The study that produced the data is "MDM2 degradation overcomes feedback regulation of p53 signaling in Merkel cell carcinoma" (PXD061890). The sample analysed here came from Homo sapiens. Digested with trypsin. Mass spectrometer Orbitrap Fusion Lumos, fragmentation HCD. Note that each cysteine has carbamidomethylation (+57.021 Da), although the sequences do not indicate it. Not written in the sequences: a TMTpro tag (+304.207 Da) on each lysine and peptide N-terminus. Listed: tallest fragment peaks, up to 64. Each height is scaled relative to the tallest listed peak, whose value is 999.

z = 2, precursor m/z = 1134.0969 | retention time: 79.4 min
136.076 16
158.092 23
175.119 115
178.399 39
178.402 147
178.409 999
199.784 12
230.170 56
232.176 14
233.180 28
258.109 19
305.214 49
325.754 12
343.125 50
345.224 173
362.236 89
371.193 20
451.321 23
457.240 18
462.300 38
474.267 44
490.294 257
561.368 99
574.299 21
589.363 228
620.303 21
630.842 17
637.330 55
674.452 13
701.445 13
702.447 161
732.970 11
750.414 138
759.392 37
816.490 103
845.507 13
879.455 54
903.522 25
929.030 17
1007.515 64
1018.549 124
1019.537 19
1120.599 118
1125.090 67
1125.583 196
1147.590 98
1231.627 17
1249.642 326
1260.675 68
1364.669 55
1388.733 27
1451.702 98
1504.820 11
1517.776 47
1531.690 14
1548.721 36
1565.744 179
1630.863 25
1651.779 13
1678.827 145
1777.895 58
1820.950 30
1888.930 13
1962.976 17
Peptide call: GQVLNSDELQELYEGLR [0.99]
Mods: only the fixed ones | Formula: C92[13C]7H160N24[15N]2O34 | Calculated monoisotopic mass: 2266.1766 Da | Precursor mass error: +1.2 ppm | Bonds covered: 15 of 16 | Order taken from the database: G15-L16
Annotation:
m/z 1249.642: y10
m/z 490.294: b2
m/z 589.363: b3
m/z 1125.583: precursor-NH3++
m/z 1565.744: y13
m/z 345.224: y3
m/z 702.447: b4
m/z 1678.827: y14
m/z 750.414: y6
m/z 1018.549: b7
m/z 1120.599: y9
m/z 175.119: y1
m/z 816.490: b5
m/z 561.368: a3
m/z 1451.702: y12
m/z 1147.590: b8
m/z 362.236: b1
m/z 1260.675: b9
m/z 1125.090: precursor-H2O++
m/z 1007.515: y8
m/z 1777.895: y15
m/z 1364.669: y11
m/z 637.330: y5
m/z 879.455: y7
m/z 305.214: tag ion
m/z 1517.776: b11
m/z 474.267: y4
m/z 462.300: a2
m/z 1548.721: y13-NH3
m/z 1388.733: b10
m/z 903.522: b6
m/z 1630.863: b12
m/z 158.092: y1-NH3
m/z 620.303: y5-NH3
m/z 371.193: internal-ELQ
m/z 258.109: internal-QE
m/z 457.240: y4-NH3
m/z 1231.627: y10-H2O
m/z 1962.976: b15-NH3
m/z 136.076: Imm-Y
m/z 674.452: a4
m/z 1888.930: y16-NH3